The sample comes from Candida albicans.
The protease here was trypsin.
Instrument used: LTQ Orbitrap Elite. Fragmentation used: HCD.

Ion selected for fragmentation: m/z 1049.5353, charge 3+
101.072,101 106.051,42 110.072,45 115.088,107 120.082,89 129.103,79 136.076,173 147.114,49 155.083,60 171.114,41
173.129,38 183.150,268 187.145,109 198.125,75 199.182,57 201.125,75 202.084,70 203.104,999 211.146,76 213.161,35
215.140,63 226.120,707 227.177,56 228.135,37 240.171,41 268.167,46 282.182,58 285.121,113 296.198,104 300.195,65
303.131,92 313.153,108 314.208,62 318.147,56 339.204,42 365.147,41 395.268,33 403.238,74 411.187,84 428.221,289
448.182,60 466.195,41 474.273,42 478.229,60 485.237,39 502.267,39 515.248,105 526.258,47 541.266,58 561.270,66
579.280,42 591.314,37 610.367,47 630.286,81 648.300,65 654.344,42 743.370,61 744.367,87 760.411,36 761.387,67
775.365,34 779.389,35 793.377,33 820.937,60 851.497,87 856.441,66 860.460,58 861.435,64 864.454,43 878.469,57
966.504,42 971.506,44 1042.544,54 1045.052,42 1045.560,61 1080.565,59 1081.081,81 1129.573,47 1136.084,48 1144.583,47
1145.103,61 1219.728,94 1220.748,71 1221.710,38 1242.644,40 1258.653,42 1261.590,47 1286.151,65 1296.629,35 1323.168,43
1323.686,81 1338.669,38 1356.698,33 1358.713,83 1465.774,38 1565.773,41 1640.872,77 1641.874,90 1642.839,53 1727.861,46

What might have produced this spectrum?
YGPIAEDIQAFTLSPMGLLYDHNRPVTK (fairly confident, 90%)

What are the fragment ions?
136.08 (imm(Y)); 101.07 (imm(Q)); 1641.87 (y14 13C); 120.08 (imm(F)); 851.50 (y7); 1358.71 (y24++); 129.10 (y1-H2O); 1640.87 (y14); 1045.56 (y18++ 13C); 820.94 (y14++); 1080.57 (y19++); 318.15 (b3); 147.11 (y1); 1136.08 (y20-NH3++); 1129.57 (y9); 1144.58 (y20++); 1727.86 (y15); 110.07 (imm(H)); 971.51 (y17++); 864.45 (y15++); 1323.17 (y23++); 1045.05 (y18++); 966.50 (y8); 1258.65 (y22++); 474.27 (a5); 1242.64 (y10); 502.27 (b5)

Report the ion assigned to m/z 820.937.
Peak m/z 820.937 -> y14++: the last 14 residues (PMGLLYDHNRPVTK), charge 2+.